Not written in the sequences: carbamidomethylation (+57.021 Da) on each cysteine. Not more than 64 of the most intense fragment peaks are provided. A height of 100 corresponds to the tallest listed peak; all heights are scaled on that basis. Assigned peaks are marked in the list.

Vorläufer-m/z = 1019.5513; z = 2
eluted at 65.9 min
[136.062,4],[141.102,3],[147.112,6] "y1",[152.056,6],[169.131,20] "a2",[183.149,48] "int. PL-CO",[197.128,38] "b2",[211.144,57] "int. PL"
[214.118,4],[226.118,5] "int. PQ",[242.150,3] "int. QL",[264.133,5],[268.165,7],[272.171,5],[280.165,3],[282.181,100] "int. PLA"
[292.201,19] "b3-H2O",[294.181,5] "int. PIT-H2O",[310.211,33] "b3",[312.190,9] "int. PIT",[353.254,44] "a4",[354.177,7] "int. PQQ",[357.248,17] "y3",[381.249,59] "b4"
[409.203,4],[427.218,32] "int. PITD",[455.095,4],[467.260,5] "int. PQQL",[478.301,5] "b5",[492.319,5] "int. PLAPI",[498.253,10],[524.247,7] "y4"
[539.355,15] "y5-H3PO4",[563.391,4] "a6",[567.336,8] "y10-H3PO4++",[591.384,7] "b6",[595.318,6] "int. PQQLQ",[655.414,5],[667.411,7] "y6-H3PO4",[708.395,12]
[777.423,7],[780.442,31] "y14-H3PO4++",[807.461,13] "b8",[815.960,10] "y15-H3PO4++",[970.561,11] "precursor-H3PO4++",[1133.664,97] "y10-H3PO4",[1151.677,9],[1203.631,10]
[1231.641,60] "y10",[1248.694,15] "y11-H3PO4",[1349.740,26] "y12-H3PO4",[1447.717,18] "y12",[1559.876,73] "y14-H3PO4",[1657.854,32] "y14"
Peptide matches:
* VPLAPITDPQQLQLS(+79.97)PLK (99%)
Modified residues: phosphorylation on S15 | Formula: C90H153N22O29P | Precursor mass error: -1.5 ppm | Explained intensity: 91% | Backbone bonds with an ion: 9 of 17 | From protein: Ribonucleoside-diphosphate reductase subunit M2 (RRM2, P31350) | Taxon: Homo sapiens | Observed mass: 2037.088 Da

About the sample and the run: Sample origin: Homo sapiens. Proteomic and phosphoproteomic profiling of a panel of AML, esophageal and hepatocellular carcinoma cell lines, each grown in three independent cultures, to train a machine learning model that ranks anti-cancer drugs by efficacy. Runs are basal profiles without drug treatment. Recorded for this sample: material: cancer cell line. Digest: trypsin. MS used: Q Exactive Plus.